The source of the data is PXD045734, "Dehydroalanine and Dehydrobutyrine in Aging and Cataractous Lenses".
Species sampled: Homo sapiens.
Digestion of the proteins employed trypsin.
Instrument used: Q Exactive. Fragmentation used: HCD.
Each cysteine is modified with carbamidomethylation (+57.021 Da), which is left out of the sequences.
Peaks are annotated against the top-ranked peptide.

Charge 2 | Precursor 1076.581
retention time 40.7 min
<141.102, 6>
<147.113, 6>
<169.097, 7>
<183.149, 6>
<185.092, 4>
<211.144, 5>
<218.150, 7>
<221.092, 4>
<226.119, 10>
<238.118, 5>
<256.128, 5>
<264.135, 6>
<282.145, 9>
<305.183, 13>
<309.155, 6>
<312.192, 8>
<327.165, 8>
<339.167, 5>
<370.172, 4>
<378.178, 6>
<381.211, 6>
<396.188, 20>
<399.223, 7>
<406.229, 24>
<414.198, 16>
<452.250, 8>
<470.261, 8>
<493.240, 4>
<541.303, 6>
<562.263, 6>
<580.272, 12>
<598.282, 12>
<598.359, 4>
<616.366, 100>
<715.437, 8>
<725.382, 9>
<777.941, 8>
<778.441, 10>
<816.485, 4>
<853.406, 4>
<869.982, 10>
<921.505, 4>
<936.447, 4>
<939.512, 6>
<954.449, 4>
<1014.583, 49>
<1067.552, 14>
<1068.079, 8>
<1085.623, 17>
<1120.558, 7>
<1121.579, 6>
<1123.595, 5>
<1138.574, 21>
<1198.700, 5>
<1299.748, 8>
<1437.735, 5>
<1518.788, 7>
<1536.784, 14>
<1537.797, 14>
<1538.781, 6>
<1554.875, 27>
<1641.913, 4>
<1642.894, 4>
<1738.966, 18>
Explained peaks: 147.113 y1, 218.150 y2, 305.183 y3, 406.229 y4, 616.366 y6, 715.437 y7, 816.485 y8, 1014.583 y10, 1085.623 y11, 1198.700 y12, 1299.748 y13, 1554.875 y16, 777.941 y16++, 1641.913 y17, 1738.966 y18, 869.982 y18++, 169.097 b2, 226.119 b3, 327.165 b4, 414.198 b5, 598.282 b7, 853.406 b10, 954.449 b11, 1138.574 b13, 1437.735 b16, 1536.784 b17, 598.359 y6-H2O, 309.155 b4-H2O, 396.188 b5-H2O, 493.240 b6-H2O, 580.272 b7-H2O, 936.447 b11-H2O, 1120.558 b13-H2O, 1518.788 b17-H2O, 141.102 a2, 1068.079 p-NH3++, 183.149 internal-PI-CO, 185.092 internal-SP, 211.144 internal-PI, 238.118 internal-PGT-H2O, 256.128 internal-PGT, 264.135 internal-PSP-H2O, 282.145 internal-PSP, 312.192 internal-PIT, 339.167 internal-PSPG, 399.223 internal-PTTV, 470.261 internal-PGTTL, 778.441 y16++ isotope, 1537.797 b17 isotope
Candidate: PAGTSPSPGTTLAPTTVPITSAK (confidence 0.99)
Mods: none
Theoretical neutral mass: 2151.1423 Da
Backbone bonds with an ion: 17 of 22
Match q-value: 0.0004
Protein match: Beta-crystallin B1 (CRYBB1, P53674)
Position in protein: 28-50
Measured neutral mass: 2151.147 Da
Specificity: one end was not made by the enzyme
Residues the ladder does not order: P1-A2, P8-T10, P14-T15, P18-I19